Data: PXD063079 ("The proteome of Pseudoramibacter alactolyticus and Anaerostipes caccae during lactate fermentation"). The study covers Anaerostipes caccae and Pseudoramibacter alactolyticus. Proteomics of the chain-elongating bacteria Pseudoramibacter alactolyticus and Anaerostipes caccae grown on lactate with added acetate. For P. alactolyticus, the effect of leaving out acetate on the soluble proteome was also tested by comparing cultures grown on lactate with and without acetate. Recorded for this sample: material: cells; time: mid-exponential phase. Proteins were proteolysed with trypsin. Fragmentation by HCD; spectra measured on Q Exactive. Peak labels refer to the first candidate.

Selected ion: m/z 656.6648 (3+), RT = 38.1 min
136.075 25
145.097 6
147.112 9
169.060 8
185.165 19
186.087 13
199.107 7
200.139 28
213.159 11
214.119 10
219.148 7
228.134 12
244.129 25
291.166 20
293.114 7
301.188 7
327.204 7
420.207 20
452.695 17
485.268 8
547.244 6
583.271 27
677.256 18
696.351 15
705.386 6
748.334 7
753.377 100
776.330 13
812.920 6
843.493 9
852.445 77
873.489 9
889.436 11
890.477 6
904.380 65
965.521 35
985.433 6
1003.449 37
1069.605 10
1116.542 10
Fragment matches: y7 753.377 | y8 852.445 | b8 904.380 | b9 1003.449 | y9 965.521 | a2 200.139 | y5 583.271 | Y immonium 136.075 | y3 291.166 | y4 420.207 | internal-VI-CO 185.165 | b8++ 452.695 | y6 696.351 | b2 228.134 | internal-VI 213.159 | b10 1116.542 | y1 147.112 | b4 485.268 | internal-YE 293.114 | b9-H2O 985.433
Possible sequences: {"NLKESGC[Carbamidomethyl]DVIVGLYEGSK": "high"}
Monoisotopic mass: 1966.9670 Da; Share of listed intensity explained: 74%; Backbone bonds with an ion: 11 of 17; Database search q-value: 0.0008; Protein: Ketol-acid reductoisomerase (NADP(+)) (ilvC, E6MDN0); Residues: 39-56; Taxon: Pseudoramibacter alactolyticus; Neutral mass: 1966.973 Da; Stretches of unproven order: N1-L2, K3-E4, S5-D8, G16-S17